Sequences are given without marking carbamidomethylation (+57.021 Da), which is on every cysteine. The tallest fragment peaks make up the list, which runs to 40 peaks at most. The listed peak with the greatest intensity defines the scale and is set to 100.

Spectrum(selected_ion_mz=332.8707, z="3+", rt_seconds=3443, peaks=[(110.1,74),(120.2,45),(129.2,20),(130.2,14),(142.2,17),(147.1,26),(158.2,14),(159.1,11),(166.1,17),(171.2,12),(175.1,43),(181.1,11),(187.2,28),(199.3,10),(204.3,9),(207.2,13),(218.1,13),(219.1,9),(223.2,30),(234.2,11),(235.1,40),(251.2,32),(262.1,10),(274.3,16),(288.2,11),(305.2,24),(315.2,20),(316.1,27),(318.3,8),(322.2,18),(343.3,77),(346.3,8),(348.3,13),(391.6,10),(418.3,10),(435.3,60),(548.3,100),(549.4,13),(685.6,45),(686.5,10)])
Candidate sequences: {"ITPHLLFR": 0.99}
Modified residues: none
Formula: C48H77N13O10
Intensity explained: 58%
Backbone bonds with an ion: 6 of 7
Residues the ladder does not order: I1-T2
Peak annotations: y1 +R (175.1) | y2 +F (322.2) | y3 +L (435.3) | y3++ (218.1) | y4 +L (548.3) | y5 +H (685.6) | y5++ (343.3) | y6++ +P (391.6) | y2-NH3 (305.2) | y3-NH3 (418.3) | a2 (187.2) | immonium H (110.1) | immonium F (120.2) | y4 M+1 (549.4) | y5 M+1 (686.5)

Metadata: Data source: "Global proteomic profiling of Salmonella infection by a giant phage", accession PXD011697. The sample derives from Salmonella phage SPN3US. Sample details: material: cells; medium: M9CA medium with glucose. The protease used was trypsin. Mass spectrometer: Orbitrap Fusion Lumos. Fragments were measured at unit resolution, so match them within 0.5 m/z.